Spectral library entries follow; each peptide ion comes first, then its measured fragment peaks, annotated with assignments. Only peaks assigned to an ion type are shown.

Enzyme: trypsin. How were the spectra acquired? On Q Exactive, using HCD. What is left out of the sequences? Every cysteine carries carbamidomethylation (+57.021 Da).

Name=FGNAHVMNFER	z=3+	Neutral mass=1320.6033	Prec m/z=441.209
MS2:
'104.053': 3 <Imm-M>, '110.072': 13 <Imm-H>
'120.081': 100 <Imm-F>, '158.093': 3 <y1-NH3>
'172.071': 4 <int GN>, '175.119': 15 <y1>
'177.103': 3 <a2>, '205.097': 4 <b2>
'209.104': 3 <int AH>, '209.139': 2 <int HV-CO>
'237.135': 3 <int HV>, '264.123': 2 <b5²⁺>
'380.168': 6 <int GNAH>, '451.234': 4 <y3>
'466.724': 13 <y7²⁺>, '502.242': 4 <y8²⁺>
'527.234': 2 <b5>, '559.262': 2 <y9²⁺>
'565.272': 7 <y4>, '579.264': 5 <y10-NH3²⁺>
'587.774': 23 <y10²⁺>, '795.382': 17 <y6>
'932.438': 3 <y7>
$$$$
Certainty: 99%